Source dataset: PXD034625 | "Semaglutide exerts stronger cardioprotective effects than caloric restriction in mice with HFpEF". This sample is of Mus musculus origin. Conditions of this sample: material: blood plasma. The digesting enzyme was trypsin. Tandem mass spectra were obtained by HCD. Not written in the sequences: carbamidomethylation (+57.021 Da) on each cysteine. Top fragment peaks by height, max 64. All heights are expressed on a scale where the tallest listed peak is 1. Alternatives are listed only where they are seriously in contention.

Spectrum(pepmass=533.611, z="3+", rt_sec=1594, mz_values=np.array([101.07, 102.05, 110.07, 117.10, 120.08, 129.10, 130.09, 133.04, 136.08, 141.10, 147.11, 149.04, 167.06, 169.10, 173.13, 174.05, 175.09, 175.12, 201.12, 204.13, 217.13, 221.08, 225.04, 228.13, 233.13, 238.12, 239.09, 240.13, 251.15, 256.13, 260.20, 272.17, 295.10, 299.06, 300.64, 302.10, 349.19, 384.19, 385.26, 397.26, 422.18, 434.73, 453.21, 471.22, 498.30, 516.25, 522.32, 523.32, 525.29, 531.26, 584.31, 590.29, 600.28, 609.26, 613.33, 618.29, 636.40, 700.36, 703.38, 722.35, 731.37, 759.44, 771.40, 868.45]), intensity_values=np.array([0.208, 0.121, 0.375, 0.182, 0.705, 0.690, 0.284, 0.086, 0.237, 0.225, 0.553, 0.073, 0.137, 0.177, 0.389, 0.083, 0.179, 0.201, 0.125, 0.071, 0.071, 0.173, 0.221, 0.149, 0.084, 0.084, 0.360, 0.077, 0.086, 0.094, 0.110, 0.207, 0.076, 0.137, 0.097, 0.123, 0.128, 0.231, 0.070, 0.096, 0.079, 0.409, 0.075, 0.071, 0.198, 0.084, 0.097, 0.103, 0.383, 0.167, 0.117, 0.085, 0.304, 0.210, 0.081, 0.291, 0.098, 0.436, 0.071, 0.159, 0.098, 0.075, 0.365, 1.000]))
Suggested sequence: FPSAQSLPASDTHLK
Match confidence: very strong, 99%
Calculated monoisotopic mass: 1597.8100 Da
Matched intensity: 66%
Bond coverage: 10 of 14
Source protein: Pregnancy zone protein (Pzp, Q61838)
Specificity: one end was not made by the enzyme
Order not fixed by the main ion series: F1-Q5
Identified fragments:
101.07	imm. Q
110.07	imm. H
120.08	imm. F
129.10	y1-18
130.09	y1-17
141.10	int(PA-28)
147.11	y1
169.10	int(PA)
173.13	int(SL-28)
201.12	int(SL)
217.13	a2
238.12	int(PSA-18)
251.15	int(HL)
256.13	int(PSA)
260.20	y2
384.19	int(PSAQ)
397.26	y3
434.73	y8(2+)
471.22	int(PSAQS)
498.30	y4
531.26	b5
584.31	int(PSAQSL)
590.29	a6
600.28	b6-18
609.26	int(PASDTH)
613.33	y5
618.29	b6
700.36	y6
703.38	a7
731.37	b7
771.40	y7
868.45	y8